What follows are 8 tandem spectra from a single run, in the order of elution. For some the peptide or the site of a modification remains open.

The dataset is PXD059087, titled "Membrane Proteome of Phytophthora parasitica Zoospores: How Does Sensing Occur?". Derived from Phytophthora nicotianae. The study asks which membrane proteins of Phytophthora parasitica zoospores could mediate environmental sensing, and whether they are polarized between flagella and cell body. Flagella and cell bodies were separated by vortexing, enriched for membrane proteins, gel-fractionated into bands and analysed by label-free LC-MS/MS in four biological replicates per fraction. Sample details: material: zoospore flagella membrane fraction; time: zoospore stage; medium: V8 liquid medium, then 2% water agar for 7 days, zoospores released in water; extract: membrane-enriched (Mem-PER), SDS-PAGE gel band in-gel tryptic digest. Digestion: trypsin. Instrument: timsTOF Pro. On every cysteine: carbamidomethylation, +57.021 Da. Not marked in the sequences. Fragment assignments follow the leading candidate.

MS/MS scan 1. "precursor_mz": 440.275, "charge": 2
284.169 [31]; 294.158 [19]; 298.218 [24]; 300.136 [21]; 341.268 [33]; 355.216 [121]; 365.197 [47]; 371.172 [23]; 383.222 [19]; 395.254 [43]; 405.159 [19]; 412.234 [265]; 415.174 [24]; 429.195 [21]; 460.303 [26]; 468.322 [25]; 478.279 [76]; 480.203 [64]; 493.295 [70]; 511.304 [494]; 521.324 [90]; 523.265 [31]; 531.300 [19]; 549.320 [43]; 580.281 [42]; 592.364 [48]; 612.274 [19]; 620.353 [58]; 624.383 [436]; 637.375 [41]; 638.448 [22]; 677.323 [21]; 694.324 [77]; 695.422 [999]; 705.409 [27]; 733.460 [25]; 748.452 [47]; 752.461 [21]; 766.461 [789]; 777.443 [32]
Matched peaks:
  284.169 y2 +HK
  355.216 y3 +A
  412.234 y4 +G
  511.304 y5 +V
  624.383 y6 +L
  695.422 y7 +A
  766.461 y8 +A
  468.322 b5
  365.197 internal VGAH
Peptide: LAALVGAHK 0.95
Chemical formula: C40H70N12O10; Stretches of unproven order: H8-K9

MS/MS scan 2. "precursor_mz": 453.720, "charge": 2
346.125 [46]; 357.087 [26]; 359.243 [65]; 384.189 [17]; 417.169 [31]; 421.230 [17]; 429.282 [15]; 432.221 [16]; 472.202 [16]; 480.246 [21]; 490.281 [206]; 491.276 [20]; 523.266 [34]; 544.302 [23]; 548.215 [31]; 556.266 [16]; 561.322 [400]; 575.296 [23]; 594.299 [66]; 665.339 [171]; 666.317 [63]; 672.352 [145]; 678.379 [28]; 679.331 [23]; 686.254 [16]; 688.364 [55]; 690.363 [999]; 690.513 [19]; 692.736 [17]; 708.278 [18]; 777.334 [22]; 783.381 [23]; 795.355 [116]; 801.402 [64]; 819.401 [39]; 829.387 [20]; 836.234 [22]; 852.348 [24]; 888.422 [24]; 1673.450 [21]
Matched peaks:
  359.243 y3 +IAR
  490.281 y4 +M
  561.322 y5 +A
  690.363 y6 +E
  819.401 y7 +E
  346.125 b3 +SEE
  417.169 b4 +A
  544.302 y5-17
  672.352 y6-18
  801.402 y7-18
Peptide: SEEAMIAR 0.95
Chemical formula: C36H63N11O14S; Stretches of unproven order: I6-R8

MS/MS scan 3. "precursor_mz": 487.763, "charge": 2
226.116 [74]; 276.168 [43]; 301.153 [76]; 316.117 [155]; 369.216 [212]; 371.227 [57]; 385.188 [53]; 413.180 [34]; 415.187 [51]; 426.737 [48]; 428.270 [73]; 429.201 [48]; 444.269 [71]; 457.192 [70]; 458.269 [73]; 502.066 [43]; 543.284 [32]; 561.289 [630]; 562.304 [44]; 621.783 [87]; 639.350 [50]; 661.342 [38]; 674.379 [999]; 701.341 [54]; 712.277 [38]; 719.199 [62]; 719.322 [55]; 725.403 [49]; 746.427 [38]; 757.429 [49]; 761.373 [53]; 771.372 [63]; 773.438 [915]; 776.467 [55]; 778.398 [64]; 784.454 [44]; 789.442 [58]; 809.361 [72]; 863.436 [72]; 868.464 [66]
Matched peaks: none
Peptide: unidentified

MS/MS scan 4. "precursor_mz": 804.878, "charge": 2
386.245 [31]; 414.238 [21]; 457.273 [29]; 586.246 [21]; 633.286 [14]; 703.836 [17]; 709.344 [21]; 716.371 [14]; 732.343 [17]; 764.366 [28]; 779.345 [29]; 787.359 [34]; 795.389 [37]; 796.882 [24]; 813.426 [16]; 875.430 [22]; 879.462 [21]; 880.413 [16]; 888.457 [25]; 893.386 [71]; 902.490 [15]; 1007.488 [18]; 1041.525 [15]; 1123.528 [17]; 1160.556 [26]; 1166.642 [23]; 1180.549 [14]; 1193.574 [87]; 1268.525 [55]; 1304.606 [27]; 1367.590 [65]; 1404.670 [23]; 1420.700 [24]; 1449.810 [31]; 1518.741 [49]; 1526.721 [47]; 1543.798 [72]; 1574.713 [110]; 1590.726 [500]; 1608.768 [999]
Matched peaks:
  779.345 y6
  893.386 y7 +N
  1268.525 y10 +DM(+15.99)L
  1367.590 y11 +V
  716.371 b6
  732.343 y12-17^2
  586.246 b5-17
Peptide: QLVDM(+15.99)LNDNDM(+15.99)IR 0.55 / anything else 0.45

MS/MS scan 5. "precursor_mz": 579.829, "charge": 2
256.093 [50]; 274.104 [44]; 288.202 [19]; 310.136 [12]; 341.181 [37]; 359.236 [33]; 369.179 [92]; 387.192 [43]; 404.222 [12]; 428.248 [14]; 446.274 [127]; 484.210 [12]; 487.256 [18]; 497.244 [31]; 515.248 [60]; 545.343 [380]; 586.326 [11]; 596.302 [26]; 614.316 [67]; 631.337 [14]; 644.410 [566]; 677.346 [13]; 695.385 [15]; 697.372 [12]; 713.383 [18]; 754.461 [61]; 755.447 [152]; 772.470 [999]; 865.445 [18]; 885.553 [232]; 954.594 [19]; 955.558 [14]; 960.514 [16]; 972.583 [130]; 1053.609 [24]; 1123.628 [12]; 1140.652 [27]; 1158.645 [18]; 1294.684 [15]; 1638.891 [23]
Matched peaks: none
Peptide: none found

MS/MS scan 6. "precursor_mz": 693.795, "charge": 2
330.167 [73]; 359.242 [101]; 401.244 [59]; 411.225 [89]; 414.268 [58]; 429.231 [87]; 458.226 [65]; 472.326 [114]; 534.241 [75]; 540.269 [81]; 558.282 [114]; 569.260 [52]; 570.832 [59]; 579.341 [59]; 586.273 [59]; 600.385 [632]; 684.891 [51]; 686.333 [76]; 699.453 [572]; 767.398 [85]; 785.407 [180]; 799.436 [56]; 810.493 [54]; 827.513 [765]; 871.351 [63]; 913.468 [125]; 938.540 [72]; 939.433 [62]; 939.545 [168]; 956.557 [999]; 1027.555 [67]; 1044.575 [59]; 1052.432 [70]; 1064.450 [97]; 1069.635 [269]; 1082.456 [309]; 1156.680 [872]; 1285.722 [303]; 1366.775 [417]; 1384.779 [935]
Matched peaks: none
Peptide: unassigned
Some peaks fit a peptide that may have been co-isolated: VESLEQVQIIAR, charge 2, m/z 692.89; its peaks: y3 359.242, b4 429.231, y4 472.326, y5 600.385, b6 686.333, y6 699.453, b7 785.407, y7 827.513, b8 913.468, y8 956.557, y9 1069.635

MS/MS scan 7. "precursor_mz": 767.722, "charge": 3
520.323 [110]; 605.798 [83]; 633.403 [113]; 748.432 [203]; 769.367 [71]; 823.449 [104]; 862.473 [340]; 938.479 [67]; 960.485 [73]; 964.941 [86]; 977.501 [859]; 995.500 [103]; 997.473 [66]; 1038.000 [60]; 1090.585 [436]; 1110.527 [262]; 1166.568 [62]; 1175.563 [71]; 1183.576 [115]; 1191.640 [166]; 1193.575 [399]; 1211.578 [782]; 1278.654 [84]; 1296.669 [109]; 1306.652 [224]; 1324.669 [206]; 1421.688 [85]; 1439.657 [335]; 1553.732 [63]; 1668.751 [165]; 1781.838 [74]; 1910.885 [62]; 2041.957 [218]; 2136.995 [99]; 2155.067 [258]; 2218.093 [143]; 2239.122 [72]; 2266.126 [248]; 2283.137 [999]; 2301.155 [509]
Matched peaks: none
Peptide: unknown
Some peaks fit a peptide that may have been co-isolated: IITHPNFNGNTLDNDIM(+15.99)LIK, charge 3, m/z 767.06; its peaks: y5 633.403, y6 748.432, b7 823.449, y7 862.473, y8 977.501, y9 1090.585

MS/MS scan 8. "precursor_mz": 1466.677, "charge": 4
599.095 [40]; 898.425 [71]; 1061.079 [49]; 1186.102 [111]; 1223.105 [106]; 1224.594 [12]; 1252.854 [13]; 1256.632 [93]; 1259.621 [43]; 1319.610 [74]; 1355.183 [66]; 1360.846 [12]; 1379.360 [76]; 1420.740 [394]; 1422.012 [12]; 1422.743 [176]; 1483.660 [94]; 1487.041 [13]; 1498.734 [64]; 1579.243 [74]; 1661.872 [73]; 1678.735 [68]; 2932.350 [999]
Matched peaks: none
Peptide: no confident match